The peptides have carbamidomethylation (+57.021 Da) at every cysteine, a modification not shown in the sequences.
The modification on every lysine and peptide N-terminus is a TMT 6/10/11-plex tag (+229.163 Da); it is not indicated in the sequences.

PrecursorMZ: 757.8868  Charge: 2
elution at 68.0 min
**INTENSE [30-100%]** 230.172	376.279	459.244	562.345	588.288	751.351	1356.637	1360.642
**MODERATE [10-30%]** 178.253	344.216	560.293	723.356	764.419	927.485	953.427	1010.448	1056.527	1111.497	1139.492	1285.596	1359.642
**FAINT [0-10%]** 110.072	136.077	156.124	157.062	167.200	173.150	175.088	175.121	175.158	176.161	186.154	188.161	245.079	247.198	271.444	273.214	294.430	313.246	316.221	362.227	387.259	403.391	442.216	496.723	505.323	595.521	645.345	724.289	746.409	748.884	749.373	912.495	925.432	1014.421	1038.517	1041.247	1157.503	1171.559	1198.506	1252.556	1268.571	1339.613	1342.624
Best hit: NDEYW(+15.99)GEK [probable]
Formula: C62[13C]8H101N13[15N]2O22 | Calculated mass: 1513.7455 Da | Share of listed intensity explained: 69% | Bond coverage: 7 of 7 | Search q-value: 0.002 | Organism: Desulfitobacterium hafniense | Observed mass: 1513.759 Da | Order not fixed by the main ion series: none
Peak labels: 136.077 -> immonium Y, 230.172 -> whole tag, 245.079 -> internal-DE, 316.221 -> a1, 344.216 -> b1, 376.279 -> y1, 442.216 -> b2-NH3, 459.244 -> b2, 505.323 -> y2, 560.293 -> a3, 562.345 -> y3, 588.288 -> b3, 723.356 -> a4, 746.409 -> y4-H2O, 748.884 -> precursor-H2O 2+, 749.373 -> precursor-NH3 2+, 751.351 -> b4, 764.419 -> y4, 925.432 -> a5, 927.485 -> y5, 953.427 -> b5, 1010.448 -> b6, 1038.517 -> y6-H2O, 1056.527 -> y6, 1111.497 -> a7, 1139.492 -> b7, 1171.559 -> y7

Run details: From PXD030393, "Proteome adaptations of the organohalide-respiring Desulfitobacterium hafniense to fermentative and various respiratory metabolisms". Organism of origin: Desulfitobacterium hafniense DCB-2. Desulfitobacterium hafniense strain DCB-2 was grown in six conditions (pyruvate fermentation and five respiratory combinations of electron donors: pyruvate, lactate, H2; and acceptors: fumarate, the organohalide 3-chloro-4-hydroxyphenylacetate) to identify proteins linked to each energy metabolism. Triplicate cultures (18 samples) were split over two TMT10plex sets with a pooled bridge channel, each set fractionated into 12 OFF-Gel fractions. Conditions of this sample: strain: DCB-2; material: cells; extract: OFF-Gel peptide fraction; fraction: 01. Proteins were cut into peptides with trypsin. MS2 spectra: HCD, acquired on Orbitrap Fusion Lumos.